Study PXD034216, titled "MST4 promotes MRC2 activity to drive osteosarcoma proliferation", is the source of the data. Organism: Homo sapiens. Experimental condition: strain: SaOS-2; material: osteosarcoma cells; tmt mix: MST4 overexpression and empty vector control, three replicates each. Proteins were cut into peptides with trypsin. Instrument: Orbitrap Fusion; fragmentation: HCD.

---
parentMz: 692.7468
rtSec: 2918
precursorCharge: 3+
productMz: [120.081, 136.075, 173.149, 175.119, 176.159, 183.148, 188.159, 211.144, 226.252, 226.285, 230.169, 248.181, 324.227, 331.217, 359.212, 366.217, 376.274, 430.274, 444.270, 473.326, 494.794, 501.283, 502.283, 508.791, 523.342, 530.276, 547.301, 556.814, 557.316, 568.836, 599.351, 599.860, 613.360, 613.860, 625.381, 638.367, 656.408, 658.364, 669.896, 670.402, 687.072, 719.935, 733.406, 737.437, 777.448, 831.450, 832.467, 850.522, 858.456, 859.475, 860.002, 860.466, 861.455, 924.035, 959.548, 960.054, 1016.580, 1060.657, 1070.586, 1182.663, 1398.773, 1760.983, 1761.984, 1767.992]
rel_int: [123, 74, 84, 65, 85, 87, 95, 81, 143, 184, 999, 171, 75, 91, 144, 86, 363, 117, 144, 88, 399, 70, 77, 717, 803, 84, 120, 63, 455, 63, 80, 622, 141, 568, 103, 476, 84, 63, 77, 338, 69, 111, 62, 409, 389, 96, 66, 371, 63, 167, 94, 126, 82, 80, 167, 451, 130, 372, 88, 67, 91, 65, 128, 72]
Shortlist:
1) (+229.16)-EGNK(+229.16)EPILVDFK(+229.16) (99%)
Chemical formula: C87[13C]12H161N18[15N]3O26
Matched intensity: 60%
Protein: Protein SON (SON, P18583)
Protein's organism: Homo sapiens
Order not fixed by the main ion series: G2-N3
What each peak is:
* 376.27 = y1
* 523.34 = y2
* 638.37 = y3
* 737.44 = y4
* 850.52 = y5
* 1060.66 = y7
* 359.21 = b1
* 530.28 = b3
* 444.27 = b4 2+
* 1016.58 = b5
* 508.79 = b5 2+
* 557.32 = b6 2+
* 613.86 = b7 2+
* 670.40 = b8 2+
* 719.94 = b9 2+
* 777.45 = b10 2+
* 331.22 = a1
* 502.28 = a3
* 687.07 = precursor-NH3 3+
* 183.15 = PI-CO internal
* 211.14 = PI internal
* 324.23 = PIL internal
* 120.08 = imm. F
* 230.17 = tag ion